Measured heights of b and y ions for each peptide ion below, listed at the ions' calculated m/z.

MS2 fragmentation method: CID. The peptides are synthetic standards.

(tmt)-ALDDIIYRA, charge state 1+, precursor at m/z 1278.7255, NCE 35
409.219 1 y3
414.291 2 b2
522.303 3 y4
529.318 13 b3
635.388 83 y5
644.345 44 b4
750.414 100 y6
757.429 26 b5
865.441 6 y7
870.513 31 b6
978.525 3 y8
1033.577 18 b7
1189.678 32 b8

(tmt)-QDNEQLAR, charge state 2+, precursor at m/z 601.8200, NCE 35
175.119 8 y1
244.153 2 y4(2+)
246.156 4 y2
358.229 29 b1
359.240 11 y3
365.696 3 y6(2+)
473.256 100 b2
487.299 45 y4
587.299 14 b3
616.341 7 y5
716.341 43 b4
730.384 93 y6
844.400 37 b5
845.411 40 y7
957.484 26 b6
1028.521 32 b7

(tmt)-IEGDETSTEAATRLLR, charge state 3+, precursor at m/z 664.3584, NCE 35
288.203 3 y2
329.722 3 y5(2+)
343.254 14 b1
365.240 9 y6(2+)
401.287 44 y3
465.280 5 y8(2+)
472.297 24 b2
515.804 8 y9(2+)
529.318 9 b3
557.388 5 y4
559.320 11 y10(2+)
609.844 45 y11(2+)
644.345 83 b4
674.365 42 y12(2+)
729.473 8 y6
731.878 11 y13(2+)
760.389 41 y14(2+)
773.388 39 b5
795.894 29 b13(2+)
800.510 11 y7
824.910 27 y15(2+)
852.436 29 b14(2+)
874.436 18 b6
908.978 100 b15(2+)
929.553 5 y8
961.468 9 b7
1030.600 2 y9
1062.515 3 b8
1191.558 9 b9
1262.595 2 b10

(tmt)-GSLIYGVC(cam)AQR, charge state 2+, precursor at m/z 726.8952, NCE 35
287.192 12 b1
303.178 2 y2
317.160 3 y5(2+)
345.671 2 y6(2+)
374.215 45 y3
483.745 1 y8(2+)
487.308 77 b3
534.245 16 y4
540.287 1 y9(2+)
600.392 100 b4
633.314 8 y5
690.335 52 y6
763.455 47 b5
820.477 60 b6
853.398 100 y7
919.545 63 b7
966.483 53 y8
1079.576 49 b8
1150.613 18 b9
1166.599 18 y10
1278.671 28 b10

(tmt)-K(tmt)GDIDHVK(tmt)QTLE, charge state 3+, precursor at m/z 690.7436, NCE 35
294.218 1 b1(2+)
380.242 52 b3(2+)
436.784 5 b4(2+)
490.251 1 y4
494.297 100 b5(2+)
542.322 10 y7(2+)
562.827 26 b6(2+)
587.428 5 b1
599.835 4 y8(2+)
612.361 23 b7(2+)
644.450 1 b2
656.377 7 y9(2+)
713.891 1 y10(2+)
759.477 18 b3
790.990 9 b8(2+)
847.509 28 y5
855.019 2 b9(2+)
872.561 3 b4
946.577 10 y6
987.588 12 b5
1083.636 32 y7
1124.646 1 b6
1198.663 2 y8
1223.715 3 b7
1311.747 7 y9

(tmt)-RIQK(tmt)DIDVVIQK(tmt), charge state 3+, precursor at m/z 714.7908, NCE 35
376.276 11 y1
504.334 11 y2
550.353 47 b5(2+)
606.895 5 b6(2+)
617.418 11 y3
627.414 5 b3
664.409 100 b7(2+)
763.477 21 b9(2+)
815.555 26 y5
820.019 11 b10(2+)
884.048 5 b11(2+)
984.672 11 b4
1043.666 11 y7

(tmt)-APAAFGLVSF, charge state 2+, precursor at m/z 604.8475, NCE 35
253.118 5 y2
301.207 1 b1
352.187 4 y3
465.271 1 y4
522.292 100 y5
540.334 5 b4
669.361 4 y6
687.403 4 b5
744.424 9 b6
857.508 16 b7
908.488 3 y9
956.577 10 b8

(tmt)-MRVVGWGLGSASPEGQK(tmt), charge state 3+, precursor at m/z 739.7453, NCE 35
376.276 16 y1
386.739 2 b5(2+)
394.229 14 y5(2+)
437.745 6 y6(2+)
473.264 1 y7(2+)
479.778 2 b6(2+)
504.334 5 y2
508.289 5 b7(2+)
517.312 2 b2
545.291 1 y9(2+)
561.356 36 y3
564.831 11 b8(2+)
593.342 14 b9(2+)
601.833 2 y10(2+)
616.380 3 b3
630.343 2 y11(2+)
636.858 34 b10(2+)
672.376 50 b11(2+)
690.398 17 y4
715.892 100 b12(2+)
723.383 4 y12(2+)
751.894 2 y13(2+)
764.419 2 b13(2+)
772.470 3 b5
787.451 75 y5
828.940 21 b14(2+)
857.451 7 b15(2+)
874.483 25 y6
921.480 8 b16(2+)
929.013 2 y16(2+)
945.520 9 y7
958.549 4 b6
1015.571 6 b7
1032.552 21 y8
1089.574 6 y9
1128.655 4 b8
1185.676 3 b9
1259.679 1 y11
1272.708 2 b10
1343.745 5 b11
1430.778 8 b12

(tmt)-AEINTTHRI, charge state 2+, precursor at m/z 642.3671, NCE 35
301.207 11 b1
425.262 5 y3
430.250 37 b2
498.769 11 b7(2+)
526.310 11 y4
543.334 11 b3
576.820 100 b8(2+)
627.357 11 y5
657.377 11 b4
741.400 16 y6
758.425 11 b5
854.484 37 y7
859.472 26 b6
983.527 16 y8
996.531 11 b7

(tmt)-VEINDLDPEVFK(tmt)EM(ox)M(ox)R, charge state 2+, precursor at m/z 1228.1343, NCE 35
458.281 2 b2
571.365 2 b3
685.408 2 b4
714.365 2 y9(2+)
800.435 18 b5
828.420 2 y11(2+)
885.934 2 y12(2+)
913.519 3 b6
1028.546 100 b7
1102.559 3 y6
1201.627 3 y7
1254.641 3 b9
1353.710 3 b10
1427.722 62 y9
1542.749 2 y10
1655.833 10 y11

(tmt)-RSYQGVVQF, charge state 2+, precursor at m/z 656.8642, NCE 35
294.145 6 y2
382.716 2 b4(2+)
386.271 5 b1
393.213 5 y3
411.227 8 b5(2+)
460.761 36 b6(2+)
473.303 2 b2
492.282 4 y4
510.295 58 b7(2+)
549.303 2 y5
574.325 100 b8(2+)
636.367 6 b3
677.362 1 y6
764.425 8 b4
821.447 4 b5
840.425 1 y7
920.515 28 b6
1019.584 50 b7
1147.642 2 b8

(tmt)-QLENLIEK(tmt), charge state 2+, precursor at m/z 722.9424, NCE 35
358.229 75 b1
376.276 47 y1
471.313 38 b2
487.790 9 y6(2+)
505.318 53 y2
600.355 87 b3
618.402 60 y3
731.486 26 y4
827.482 69 b5
845.529 84 y5
940.567 43 b6
974.572 65 y6
1069.609 48 b7
1087.656 100 y7

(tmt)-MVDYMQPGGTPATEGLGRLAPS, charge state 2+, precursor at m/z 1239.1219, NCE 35
361.211 3 b1
460.279 11 b2
536.293 11 y11(2+)
575.306 59 b3
584.820 5 y12(2+)
600.346 5 y6
663.854 3 y14(2+)
692.365 5 y15(2+)
713.430 5 y7
738.369 27 b4
740.891 3 y16(2+)
770.452 22 y8
804.921 11 y17(2+)
869.410 43 b5
870.441 14 y18(2+)
899.495 11 y9
951.973 8 y19(2+)
997.468 100 b6
1000.542 14 y10
1009.486 8 y20(2+)
1046.014 27 b18(2+)
1059.020 30 y21(2+)
1071.579 11 y11
1094.521 16 b7
1102.556 32 b19(2+)
1138.074 76 b20(2+)
1151.543 14 b8
1168.632 38 y12
1186.601 32 b21(2+)
1208.564 27 b9
1269.680 5 y13
1309.612 16 b10
1326.701 11 y14
1383.723 11 y15
1480.775 97 y16
1578.749 3 b13
1608.834 8 y17
1707.792 8 b14
1739.875 8 y18
1902.938 30 y19